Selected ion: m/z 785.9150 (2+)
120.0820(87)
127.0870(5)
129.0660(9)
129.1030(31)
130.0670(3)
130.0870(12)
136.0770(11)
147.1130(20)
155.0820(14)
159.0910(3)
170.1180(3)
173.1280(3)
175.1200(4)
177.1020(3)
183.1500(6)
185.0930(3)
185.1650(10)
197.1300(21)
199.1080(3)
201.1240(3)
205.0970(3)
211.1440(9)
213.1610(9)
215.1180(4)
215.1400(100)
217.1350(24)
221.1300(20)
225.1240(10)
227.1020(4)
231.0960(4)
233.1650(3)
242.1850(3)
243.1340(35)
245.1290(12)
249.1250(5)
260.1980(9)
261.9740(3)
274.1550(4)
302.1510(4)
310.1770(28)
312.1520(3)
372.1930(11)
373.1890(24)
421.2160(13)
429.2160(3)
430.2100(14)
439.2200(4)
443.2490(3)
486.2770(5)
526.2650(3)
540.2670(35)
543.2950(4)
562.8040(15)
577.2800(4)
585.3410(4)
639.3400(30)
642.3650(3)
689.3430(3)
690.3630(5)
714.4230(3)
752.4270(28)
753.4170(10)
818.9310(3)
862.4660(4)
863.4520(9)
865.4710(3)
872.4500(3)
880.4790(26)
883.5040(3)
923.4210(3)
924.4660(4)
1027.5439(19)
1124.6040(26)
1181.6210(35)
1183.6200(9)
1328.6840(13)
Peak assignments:
| m/z | ion |
|---|---|
| 147.1130 | y1 |
| 310.1770 | y2 |
| 439.2200 | y3 |
| 540.2670 | y4 |
| 639.3400 | y5 |
| 752.4270 | y6 |
| 880.4790 | y7 |
| 1027.5439 | y8 |
| 1124.6040 | y9 |
| 562.8040 | y9++ |
| 1181.6210 | y10 |
| 1328.6840 | y11 |
| 243.1340 | b2 |
| 129.1030 | y1-H2O |
| 130.0870 | y1-NH3 |
| 862.4660 | y7-H2O |
| 863.4520 | y7-NH3 |
| 225.1240 | b2-H2O |
| 372.1930 | b3-H2O |
| 429.2160 | b4-H2O |
| 526.2650 | b5-H2O |
| 215.1400 | a2 |
| 127.0870 | internal-GP-CO |
| 155.0820 | internal-GP |
| 173.1280 | internal-VT-CO |
| 177.1020 | internal-FG-CO |
| 185.1650 | internal-IV-CO |
| 201.1240 | internal-VT |
| 205.0970 | internal-FG |
| 213.1610 | internal-IV |
| 217.1350 | internal-PF-CO |
| 231.0960 | internal-TE |
| 245.1290 | internal-PF |
| 302.1510 | internal-FGP |
| 373.1890 | internal-PFQ |
| 430.2100 | internal-GPFQ |
| 443.2490 | internal-IVTE |
| 585.3410 | internal-PFQIV |
| 120.0820 | immonium F |
| 136.0770 | immonium Y |
First choice: EIFGPFQIVTEYK
Posterior probability: 0.99
Monoisotopic mass: 1569.8079 Da | Matched intensity: 79% | Bonds covered: 11 of 12 | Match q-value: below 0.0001 | Measured neutral mass: 1569.815 Da | Residues the ladder does not order: E1-I2

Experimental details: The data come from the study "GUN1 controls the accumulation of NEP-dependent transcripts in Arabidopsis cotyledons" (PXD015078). The sample comes from Arabidopsis thaliana. The sample: strain: Col-0; genotype: wild type; material: seedlings (cotyledons); treatment: none (no lincomycin); time: 6 days after sowing; extract: soluble protein fraction. Cleavage enzyme: trypsin. Mass spectrometer used: Q Exactive.